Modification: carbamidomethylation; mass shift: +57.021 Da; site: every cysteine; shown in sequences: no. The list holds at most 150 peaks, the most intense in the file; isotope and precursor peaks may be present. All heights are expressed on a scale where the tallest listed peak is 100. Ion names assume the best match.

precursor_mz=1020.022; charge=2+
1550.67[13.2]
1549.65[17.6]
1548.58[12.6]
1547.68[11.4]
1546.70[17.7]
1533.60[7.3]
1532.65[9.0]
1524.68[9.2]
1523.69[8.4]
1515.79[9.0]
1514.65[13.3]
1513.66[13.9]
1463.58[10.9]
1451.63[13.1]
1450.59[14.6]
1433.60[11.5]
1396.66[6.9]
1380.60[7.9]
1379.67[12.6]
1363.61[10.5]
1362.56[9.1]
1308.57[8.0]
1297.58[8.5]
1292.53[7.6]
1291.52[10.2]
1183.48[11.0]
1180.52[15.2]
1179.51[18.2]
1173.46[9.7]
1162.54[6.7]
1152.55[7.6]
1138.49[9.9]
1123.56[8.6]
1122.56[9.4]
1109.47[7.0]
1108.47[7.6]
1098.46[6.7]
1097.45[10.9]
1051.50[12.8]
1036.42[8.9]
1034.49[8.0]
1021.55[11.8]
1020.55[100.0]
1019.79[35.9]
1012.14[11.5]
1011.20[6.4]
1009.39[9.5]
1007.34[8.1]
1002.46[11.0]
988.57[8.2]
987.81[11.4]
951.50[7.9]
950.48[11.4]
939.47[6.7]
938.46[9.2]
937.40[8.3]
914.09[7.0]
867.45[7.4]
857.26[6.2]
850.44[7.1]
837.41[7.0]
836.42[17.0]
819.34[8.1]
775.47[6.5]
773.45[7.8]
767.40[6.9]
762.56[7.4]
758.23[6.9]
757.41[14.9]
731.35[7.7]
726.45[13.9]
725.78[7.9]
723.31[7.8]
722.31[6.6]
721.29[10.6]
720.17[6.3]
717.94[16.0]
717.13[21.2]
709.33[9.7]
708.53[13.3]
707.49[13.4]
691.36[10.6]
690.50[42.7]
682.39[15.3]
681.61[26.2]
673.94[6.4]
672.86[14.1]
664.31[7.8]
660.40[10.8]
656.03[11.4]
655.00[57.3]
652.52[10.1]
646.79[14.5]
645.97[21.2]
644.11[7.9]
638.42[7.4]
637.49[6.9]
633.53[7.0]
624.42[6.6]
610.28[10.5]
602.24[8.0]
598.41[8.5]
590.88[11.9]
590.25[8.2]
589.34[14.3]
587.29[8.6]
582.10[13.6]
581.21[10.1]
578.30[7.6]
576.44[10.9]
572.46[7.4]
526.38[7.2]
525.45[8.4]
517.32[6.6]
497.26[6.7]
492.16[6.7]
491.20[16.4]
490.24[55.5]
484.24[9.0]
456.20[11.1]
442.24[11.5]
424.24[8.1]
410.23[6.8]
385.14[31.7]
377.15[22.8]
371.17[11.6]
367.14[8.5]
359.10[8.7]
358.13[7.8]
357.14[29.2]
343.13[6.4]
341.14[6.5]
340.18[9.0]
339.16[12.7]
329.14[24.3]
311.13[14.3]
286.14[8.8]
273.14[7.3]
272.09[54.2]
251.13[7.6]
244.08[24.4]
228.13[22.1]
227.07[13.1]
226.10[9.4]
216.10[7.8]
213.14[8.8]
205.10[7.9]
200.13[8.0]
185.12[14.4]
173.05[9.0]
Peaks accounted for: y1 185.12, y3 385.14, y6 836.42, y7 950.48, y8 1051.50, y9 1179.51, y10 1308.57, y10++ 655.00, b7 731.35, y3-H2O 367.14, y8-NH3 1034.49, y9-NH3 1162.54, a3 244.08, y2 or b3 272.09, prec-H2O++ 1011.20, y6 iso1 837.41, y7 iso1 951.50, y9 iso1 1180.52
Peptide: ASLQSPFEQTNWK[+8.0142]ELSR[+10.0083]
Conf.: fairly high, 95%
Other candidates: none in contention
Elemental formula: C77[13C]12H137N19[15N]6O29 | Theoretical neutral mass: 2038.0239 Da | Source protein: Mediator of RNA polymerase II transcription subunit 26 (MED26, O95402) | Position in protein: 466-482 | Neutral mass: 2038.029 Da | Order not shown by the fragments: A1-F7, W12-E14, L15-S16

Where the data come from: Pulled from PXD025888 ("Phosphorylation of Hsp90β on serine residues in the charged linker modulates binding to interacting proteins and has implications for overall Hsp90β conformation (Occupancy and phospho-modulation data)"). This sample is of Homo sapiens origin. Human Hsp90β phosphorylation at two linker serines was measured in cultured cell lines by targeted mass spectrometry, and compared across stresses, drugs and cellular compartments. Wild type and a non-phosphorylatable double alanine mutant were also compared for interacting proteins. Which instrument? Orbitrap Fusion. Fragment tolerance: 0.5 m/z.